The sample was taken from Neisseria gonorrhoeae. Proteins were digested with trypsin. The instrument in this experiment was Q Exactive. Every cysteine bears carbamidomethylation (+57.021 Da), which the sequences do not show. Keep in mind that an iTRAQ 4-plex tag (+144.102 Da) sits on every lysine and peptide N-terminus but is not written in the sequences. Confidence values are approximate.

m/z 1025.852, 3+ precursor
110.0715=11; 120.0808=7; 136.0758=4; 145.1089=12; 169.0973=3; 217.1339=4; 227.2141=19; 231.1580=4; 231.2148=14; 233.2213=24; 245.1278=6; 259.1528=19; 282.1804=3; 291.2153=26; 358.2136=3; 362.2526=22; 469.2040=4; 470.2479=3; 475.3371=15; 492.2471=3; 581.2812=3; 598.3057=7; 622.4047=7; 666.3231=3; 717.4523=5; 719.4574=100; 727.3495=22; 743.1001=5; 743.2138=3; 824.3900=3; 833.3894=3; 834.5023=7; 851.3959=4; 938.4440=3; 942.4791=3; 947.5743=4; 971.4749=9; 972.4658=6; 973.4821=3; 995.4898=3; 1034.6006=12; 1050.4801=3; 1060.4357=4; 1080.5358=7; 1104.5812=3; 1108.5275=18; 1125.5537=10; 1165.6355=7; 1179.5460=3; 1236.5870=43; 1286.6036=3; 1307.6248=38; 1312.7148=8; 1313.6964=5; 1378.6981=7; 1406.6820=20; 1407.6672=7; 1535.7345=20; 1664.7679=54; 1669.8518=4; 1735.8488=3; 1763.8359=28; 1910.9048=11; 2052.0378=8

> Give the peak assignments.
y1 +K = 291.2153 | y2 +A = 362.2526 | y3 +L = 475.3371 | y4 +F = 622.4047 | y5 +P = 719.4574 | y7 +LD = 947.5743 | y8 +S = 1034.6006 | y9 +M = 1165.6355 | y10 +F = 1312.7148 | y13 +EEV = 1669.8518 | b1 +N = 259.1528 | b3 +PN = 470.2479 | b4 +Q = 598.3057 | b5 +E = 727.3495 | b7 +PF = 971.4749 | b8 +H = 1108.5275 | b9 +Q = 1236.5870 | b10 +A = 1307.6248 | b11 +V = 1406.6820 | b12 +E = 1535.7345 | b13 +E = 1664.7679 | b14 +V = 1763.8359 | b15 +F = 1910.9048 | b4-NH3 = 581.2812 | a1 = 231.1580 | a8 = 1080.5358 | a11 = 1378.6981 | a14 = 1735.8488 | int. PF-CO = 217.1339 | int. PF = 245.1278 | int. PFL = 358.2136 | int. PNQE = 469.2040 | immonium H = 110.0715 | immonium F = 120.0808 | cleaved tag = 145.1089

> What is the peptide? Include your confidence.
#1 NPNQEPFHQAVEEVFMSLDPFLAK, probability 0.99

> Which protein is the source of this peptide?
Glutamate dehydrogenase (gdhA_1, A0AB74EEY7), residues 15 to 38 (not unique: other genes encoding it, 1).

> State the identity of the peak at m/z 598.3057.
m/z 598.3057 is due to b4, that is, the first 4 residues (NPNQ), charge 1+.

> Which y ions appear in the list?
y1, y2, y3, y4, y5, y7, y8, y9, y10 and y13.

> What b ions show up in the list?
b1, b3, b4, b5, b7, b8, b9, b10, b11, b12, b13, b14 and b15.